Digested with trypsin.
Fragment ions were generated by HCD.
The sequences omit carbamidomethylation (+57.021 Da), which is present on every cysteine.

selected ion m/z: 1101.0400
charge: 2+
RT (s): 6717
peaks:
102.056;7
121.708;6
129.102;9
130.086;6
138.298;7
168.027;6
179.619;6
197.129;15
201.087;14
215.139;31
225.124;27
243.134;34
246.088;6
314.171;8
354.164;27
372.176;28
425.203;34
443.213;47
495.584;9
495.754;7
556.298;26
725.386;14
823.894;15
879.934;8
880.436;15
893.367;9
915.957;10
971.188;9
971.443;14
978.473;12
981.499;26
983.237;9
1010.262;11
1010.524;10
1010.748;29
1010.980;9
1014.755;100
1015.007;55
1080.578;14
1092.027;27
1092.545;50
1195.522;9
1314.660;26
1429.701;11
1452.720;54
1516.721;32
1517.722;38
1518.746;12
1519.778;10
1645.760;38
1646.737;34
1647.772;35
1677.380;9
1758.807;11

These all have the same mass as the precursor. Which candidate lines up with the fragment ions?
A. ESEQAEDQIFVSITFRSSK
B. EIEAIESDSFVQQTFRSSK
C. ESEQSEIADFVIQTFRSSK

B, that is, EIEAIESDSFVQQTFRSSK. The b and y ions that match come to 1 for A, 12 for B and 1 for C.

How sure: 99%
Peak assignments: 443.213 (b4), 1645.760 (y14), 1517.722 (y13 iso1), 243.134 (b2), 425.203 (b4-H2O), 1516.721 (y13), 215.139 (a2), 372.176 (b3), 225.124 (b2-H2O), 1092.027 (precursor-H2O++), 354.164 (b3-H2O), 1314.660 (y11), 556.298 (b5), 981.499 (y8), 880.436 (y15++ iso1), 201.087 (internal-EA), 1080.578 (y9), 725.386 (y6), 1429.701 (y12), 129.102 (y1-H2O), 314.171 (internal-IEA), 879.934 (y15++), 102.056 (a1), 130.086 (y1-NH3)